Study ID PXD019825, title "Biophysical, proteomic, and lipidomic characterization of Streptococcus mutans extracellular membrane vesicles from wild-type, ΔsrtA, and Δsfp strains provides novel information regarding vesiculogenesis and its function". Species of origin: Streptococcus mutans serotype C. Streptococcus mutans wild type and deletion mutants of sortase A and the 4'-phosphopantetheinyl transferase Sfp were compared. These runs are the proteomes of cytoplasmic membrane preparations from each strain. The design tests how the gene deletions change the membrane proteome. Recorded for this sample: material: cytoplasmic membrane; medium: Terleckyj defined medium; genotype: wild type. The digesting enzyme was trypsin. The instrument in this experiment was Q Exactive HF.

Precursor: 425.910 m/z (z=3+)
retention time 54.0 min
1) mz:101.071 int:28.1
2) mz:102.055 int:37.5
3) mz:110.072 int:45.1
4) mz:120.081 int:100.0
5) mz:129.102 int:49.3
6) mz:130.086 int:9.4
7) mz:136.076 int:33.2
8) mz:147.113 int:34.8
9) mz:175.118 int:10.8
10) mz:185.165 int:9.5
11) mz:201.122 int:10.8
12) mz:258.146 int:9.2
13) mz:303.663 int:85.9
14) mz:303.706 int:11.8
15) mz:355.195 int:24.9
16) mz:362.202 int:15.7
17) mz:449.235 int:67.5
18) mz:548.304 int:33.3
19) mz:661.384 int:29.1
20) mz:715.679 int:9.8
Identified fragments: 449.235 [y(4)]; 129.102 [y(1)-H2O]; 102.055 [immonium E]; 147.113 [y(1)]; 548.304 [y(5)]; 661.384 [y(6)]; 101.071 [immonium Q]; 355.195 [b(4)-H2O]; 362.202 [y(3)]; 201.122 [b(2)]; 130.086 [y(1)-NH3]; 258.146 [y(2)-NH3]
Candidate sequences:
#1 LSATIELVSSQK (very high, 99%)
Calculated mass: 1274.7082 Da
Explained intensity: 53%
Cleavages seen: 6 of 11
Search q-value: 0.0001
Protein match: Phosphoenolpyruvate carboxylase (ppc, Q8DV10)
Residues: 109-120
Organism: Streptococcus mutans
Observed mass: 1274.708 Da
Order taken from the database: L1-S2, A3-E6, S10-Q11